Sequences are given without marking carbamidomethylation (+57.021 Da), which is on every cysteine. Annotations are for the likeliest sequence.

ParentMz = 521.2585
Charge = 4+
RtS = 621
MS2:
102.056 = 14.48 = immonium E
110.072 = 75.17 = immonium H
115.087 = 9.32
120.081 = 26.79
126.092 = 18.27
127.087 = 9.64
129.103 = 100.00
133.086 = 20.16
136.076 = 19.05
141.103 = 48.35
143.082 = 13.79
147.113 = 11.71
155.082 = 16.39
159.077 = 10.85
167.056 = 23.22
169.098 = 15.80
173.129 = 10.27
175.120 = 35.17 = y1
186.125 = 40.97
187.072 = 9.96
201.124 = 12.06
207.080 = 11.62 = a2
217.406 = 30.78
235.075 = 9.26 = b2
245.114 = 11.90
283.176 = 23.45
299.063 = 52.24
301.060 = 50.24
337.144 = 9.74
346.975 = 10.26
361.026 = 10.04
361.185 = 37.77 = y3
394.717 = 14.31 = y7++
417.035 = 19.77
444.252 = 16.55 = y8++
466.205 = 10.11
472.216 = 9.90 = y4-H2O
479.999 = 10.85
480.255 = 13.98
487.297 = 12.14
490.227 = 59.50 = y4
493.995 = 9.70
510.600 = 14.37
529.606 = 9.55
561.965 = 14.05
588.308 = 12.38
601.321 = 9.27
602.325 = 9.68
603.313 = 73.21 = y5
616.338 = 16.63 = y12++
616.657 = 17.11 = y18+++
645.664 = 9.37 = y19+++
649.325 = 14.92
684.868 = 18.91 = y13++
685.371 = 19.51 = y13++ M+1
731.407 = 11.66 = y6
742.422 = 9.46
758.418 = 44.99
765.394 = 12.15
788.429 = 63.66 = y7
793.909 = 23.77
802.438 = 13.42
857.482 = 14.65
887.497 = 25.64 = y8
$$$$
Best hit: M[Oxidation]SGGDHIHSGTVVGKLEGER
Certainty: firm, 99%
Other candidates: nothing close
Chemical formula: C85H140N28O31S
Precursor mass error: +4.3 ppm
Share of listed intensity explained: 38%
Bonds covered: 11 of 19
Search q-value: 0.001
Precursor neutral mass: 2081.005 Da
Residues the ladder does not order: G3-I7, S9-V12, G18-E19

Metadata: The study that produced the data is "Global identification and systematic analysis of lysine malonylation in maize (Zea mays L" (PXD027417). Origin (species): Zea mays. Qualitative survey of lysine malonylation in maize young leaves. Leaf protein pooled from three plants was digested, fractionated and enriched with an anti-malonyllysine antibody, then analysed by LC-MS/MS to map malonylation sites; there is no comparison between conditions. Recorded for this sample: strain: Qingnong-11; material: young leaves; time: four-leaf stage; setting: greenhouse, 25 °C; extract: anti-malonyllysine antibody enrichment of tryptic peptides. Proteins were digested with trypsin. How were the spectra acquired? On Q Exactive Plus, using HCD.